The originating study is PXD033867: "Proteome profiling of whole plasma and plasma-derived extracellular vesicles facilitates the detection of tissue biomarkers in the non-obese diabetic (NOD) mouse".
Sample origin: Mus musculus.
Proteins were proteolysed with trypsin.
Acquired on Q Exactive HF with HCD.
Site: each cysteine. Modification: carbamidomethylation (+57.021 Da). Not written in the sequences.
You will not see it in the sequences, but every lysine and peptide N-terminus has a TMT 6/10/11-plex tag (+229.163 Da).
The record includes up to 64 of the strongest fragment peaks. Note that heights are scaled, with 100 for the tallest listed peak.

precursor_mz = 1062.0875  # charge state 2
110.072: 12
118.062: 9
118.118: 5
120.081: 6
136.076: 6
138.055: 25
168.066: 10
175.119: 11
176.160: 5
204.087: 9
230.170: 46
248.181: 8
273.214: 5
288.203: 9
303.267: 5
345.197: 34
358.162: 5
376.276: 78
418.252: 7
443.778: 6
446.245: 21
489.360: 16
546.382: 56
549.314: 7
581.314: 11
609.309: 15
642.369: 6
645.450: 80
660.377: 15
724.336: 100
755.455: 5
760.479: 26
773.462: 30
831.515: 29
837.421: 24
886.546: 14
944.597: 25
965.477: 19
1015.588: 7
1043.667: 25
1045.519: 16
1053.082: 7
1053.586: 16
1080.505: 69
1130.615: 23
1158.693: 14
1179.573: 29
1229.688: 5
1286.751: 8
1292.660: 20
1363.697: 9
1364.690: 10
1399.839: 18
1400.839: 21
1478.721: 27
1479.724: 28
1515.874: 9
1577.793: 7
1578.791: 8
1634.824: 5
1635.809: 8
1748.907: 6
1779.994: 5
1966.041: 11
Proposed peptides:
  DTYDLQDVLADVGIK: firm
PTMs: only the fixed ones
Chemical formula: C89[13C]8H157N19[15N]2O31
Theoretical neutral mass: 2122.1563 Da
Cleavages seen: 14 of 14
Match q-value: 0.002
Measured neutral mass: 2122.160 Da
Stretches of unproven order: none
Ion assignments: Y immonium (136.076); intact tag (230.170); b1 (345.197); y1 (376.276); a2 (418.252); b2 (446.245); y2 (489.360); y3 (546.382); a3 (581.314); b3 (609.309); y4 (645.450); b4 (724.336); y5 (760.479); y6 (831.515); b5 (837.421); y7 (944.597); b6 (965.477); y8 (1043.667); p-H2O^2+ (1053.082); p-H2O^2+ isotope (1053.586); b7 (1080.505); y9 (1158.693); b8 (1179.573); y10 (1286.751); b9 (1292.660); b10 (1363.697); b10 isotope (1364.690); y11 (1399.839); y11 isotope (1400.839); b11 (1478.721); b11 isotope (1479.724); b12 (1577.793); b12 isotope (1578.791); b13 (1634.824)